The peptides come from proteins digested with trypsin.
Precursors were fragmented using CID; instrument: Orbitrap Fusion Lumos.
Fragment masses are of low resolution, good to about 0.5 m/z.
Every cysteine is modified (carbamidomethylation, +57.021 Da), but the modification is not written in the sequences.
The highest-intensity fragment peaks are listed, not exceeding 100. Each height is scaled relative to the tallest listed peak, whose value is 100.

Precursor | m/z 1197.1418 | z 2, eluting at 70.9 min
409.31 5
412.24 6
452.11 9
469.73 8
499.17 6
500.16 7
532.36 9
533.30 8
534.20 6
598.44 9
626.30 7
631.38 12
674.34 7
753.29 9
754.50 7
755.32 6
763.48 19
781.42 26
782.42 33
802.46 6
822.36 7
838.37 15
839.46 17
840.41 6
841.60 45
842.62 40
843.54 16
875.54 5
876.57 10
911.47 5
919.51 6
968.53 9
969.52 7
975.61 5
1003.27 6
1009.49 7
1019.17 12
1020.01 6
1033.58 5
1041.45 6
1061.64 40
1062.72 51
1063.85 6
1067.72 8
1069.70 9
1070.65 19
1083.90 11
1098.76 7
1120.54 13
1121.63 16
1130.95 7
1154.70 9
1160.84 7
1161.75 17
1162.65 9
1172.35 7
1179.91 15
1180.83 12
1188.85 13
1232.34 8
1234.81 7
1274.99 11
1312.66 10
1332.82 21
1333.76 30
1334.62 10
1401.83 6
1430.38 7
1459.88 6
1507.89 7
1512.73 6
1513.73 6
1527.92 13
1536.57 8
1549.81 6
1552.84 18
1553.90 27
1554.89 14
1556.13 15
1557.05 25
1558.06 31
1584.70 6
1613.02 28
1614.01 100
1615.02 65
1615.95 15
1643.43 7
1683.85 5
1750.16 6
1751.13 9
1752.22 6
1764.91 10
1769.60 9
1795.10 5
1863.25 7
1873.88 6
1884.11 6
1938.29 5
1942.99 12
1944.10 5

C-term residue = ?
It is arginine (R).

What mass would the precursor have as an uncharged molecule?
It is 2392.269 Da, since (m/z − 1.00728) × 2 gives that value.

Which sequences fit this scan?
GGEITWHGPGQLVGYPIVFLPR (0.99)

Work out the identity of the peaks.
y4 (532.36); y5 (631.38); y7 (841.60); y9 (1061.64); y10 (1160.84); y12 (1401.83); y15 (1613.02); y16 (1750.16); y16(2+) (875.54); y17(2+) (968.53); y18(2+) (1019.17); b7 (781.42); b8 (838.37); b11 (1120.54); b13 (1332.82); b15 (1552.84); b6-18 (626.30); b7-18 (763.48)

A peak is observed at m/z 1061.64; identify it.
At m/z 1061.64 the ion is y9, which denotes the last 9 residues (GYPIVFLPR), charge 1+.